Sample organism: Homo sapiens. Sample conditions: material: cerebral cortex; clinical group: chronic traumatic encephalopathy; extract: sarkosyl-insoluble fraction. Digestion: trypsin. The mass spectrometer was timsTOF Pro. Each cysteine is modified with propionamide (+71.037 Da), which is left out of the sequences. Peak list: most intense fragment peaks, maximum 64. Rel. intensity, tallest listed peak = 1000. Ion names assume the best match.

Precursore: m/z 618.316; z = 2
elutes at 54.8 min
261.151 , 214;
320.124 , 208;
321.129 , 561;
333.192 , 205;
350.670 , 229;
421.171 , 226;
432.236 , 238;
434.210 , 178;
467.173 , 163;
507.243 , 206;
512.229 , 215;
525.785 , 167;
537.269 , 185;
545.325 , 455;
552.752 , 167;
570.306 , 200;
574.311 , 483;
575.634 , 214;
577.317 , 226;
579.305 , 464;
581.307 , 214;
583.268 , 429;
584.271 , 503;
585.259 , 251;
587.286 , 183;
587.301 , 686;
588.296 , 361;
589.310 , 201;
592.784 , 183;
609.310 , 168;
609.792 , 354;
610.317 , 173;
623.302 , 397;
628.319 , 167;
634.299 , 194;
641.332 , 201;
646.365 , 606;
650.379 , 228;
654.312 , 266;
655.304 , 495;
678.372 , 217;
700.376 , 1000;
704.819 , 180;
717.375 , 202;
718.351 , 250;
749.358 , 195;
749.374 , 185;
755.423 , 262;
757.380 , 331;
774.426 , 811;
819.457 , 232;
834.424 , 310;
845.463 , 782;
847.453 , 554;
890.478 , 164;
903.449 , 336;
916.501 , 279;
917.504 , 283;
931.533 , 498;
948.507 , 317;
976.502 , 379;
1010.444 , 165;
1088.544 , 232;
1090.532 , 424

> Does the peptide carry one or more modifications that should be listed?
No, none to report.

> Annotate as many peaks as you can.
{"y(3)": 432.24, "y(4)": 545.33, "y(5)": 646.37, "y(6)": 774.43, "y(7)": 845.46, "y(8)": 916.50, "y(10)": 1088.54, "b(3)": 320.12, "precursor-H2O²⁺": 609.31, "y(8)+i": 917.50}

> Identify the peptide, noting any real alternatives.
#1 FGDAAQTLWAR: 0.99

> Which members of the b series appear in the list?
b3.

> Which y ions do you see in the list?
y3, y4, y5, y6, y7, y8 and y10.